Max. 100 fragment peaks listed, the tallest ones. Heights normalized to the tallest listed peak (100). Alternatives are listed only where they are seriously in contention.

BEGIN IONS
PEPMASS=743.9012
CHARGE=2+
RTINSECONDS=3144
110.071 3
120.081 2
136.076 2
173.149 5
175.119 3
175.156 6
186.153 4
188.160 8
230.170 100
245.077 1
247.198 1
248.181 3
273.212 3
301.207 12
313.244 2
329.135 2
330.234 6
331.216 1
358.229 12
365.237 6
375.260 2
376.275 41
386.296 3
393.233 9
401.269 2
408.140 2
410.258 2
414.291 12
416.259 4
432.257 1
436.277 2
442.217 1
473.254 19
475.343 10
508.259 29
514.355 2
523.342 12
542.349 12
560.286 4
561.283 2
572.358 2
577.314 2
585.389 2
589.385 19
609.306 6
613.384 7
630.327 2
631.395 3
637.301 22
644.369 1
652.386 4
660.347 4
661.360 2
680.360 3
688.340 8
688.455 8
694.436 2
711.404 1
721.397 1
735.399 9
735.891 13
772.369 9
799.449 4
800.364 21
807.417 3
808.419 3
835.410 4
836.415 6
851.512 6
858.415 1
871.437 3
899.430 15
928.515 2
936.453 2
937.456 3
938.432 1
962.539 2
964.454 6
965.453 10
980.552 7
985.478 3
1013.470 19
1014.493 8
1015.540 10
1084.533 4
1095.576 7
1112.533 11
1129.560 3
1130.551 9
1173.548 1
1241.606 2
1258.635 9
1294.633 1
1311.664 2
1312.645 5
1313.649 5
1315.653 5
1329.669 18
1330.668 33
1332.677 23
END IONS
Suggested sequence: [TMT6plex]-QDSQFEFK[TMT6plex] (0.99)
Modified residues: a TMT 6/10/11-plex tag on the N-terminus and a TMT 6/10/11-plex tag on K8; Chemical formula: C62[13C]8H105N13[15N]2O20; Precursor mass error: +0.6 ppm; Intensity explained: 32%; Cleavages seen: 7 of 7; Organism: Mus musculus; Stretches of unproven order: none
Identified fragments:
* 120.081 = imm F
* 230.170 = cleaved tag
* 330.234 = a1
* 358.229 = b1
* 376.275 = y1
* 473.254 = b2
* 523.342 = y2
* 560.286 = b3
* 652.386 = y3
* 660.347 = a4
* 688.340 = b4
* 799.449 = y4
* 807.417 = a5
* 835.410 = b5
* 964.454 = b6
* 1112.533 = y7-NH3
* 1129.560 = y7
Apparently also in the isolation window: [TMT6plex]-YDEYVNVK[TMT6plex] (2+), giving y2 475.343, b2 508.259, y3 589.385, b3 637.301, y4 688.455, b4 800.364, y5 851.512, b5 899.430, y6 980.552, b6 1013.470

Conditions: Organisms in this study: Homo sapiens and Mus musculus. Experimental condition: method: TMT isobaric labelling, high pH reversed-phase fractionation, nanoLC-MS/MS DDA; fraction: fraction 10. The proteins had been digested by trypsin. MS2 fragmentation method: HCD.